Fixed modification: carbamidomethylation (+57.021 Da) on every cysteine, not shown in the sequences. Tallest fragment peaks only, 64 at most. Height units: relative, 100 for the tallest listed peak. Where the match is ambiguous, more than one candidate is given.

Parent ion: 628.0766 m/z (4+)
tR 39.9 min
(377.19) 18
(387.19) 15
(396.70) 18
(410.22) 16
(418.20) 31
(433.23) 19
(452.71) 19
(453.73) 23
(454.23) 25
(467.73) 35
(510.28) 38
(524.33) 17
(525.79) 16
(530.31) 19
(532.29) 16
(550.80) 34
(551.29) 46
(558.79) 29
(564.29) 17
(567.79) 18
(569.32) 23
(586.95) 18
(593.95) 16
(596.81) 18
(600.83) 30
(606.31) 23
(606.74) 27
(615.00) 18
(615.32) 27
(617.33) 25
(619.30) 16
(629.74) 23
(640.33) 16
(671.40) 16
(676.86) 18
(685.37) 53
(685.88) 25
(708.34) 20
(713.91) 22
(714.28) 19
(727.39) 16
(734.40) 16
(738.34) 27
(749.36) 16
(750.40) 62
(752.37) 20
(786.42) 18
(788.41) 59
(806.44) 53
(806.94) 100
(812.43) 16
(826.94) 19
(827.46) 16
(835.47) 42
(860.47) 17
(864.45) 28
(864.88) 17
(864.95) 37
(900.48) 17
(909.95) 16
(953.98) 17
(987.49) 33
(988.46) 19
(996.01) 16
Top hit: DKELHDPVLSFQLSNDFHVLR, probability 0.99
Formula: C113H173N31O34
Share of listed intensity explained: 24%
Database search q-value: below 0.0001
Neutral mass: 2508.277 Da
Fragment assignments: 410.22: y10 3+; 418.20: b7 2+; 467.73: b8 2+; 524.33: y4; 550.80: y9 2+; 558.79: b10-H2O 2+; 567.79: b10 2+; 606.31: y10-NH3 2+; 671.40: y5; 708.34: b18 3+; 738.34: b6; 786.42: y6; 788.41: y13 2+; 900.48: y7; 987.49: y8

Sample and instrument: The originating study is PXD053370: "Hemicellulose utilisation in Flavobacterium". In terms of species, the sample is from Flavobacterium sp. F52. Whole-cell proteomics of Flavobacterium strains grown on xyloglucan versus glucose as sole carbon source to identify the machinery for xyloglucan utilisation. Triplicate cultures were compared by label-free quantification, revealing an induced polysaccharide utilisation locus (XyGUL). Conditions of this sample: strain: DSM2064 (UW101); material: whole cells; medium: minimal A medium with xyloglucan. Cleavage enzyme: trypsin. The experiment used Orbitrap Fusion as its mass spectrometer.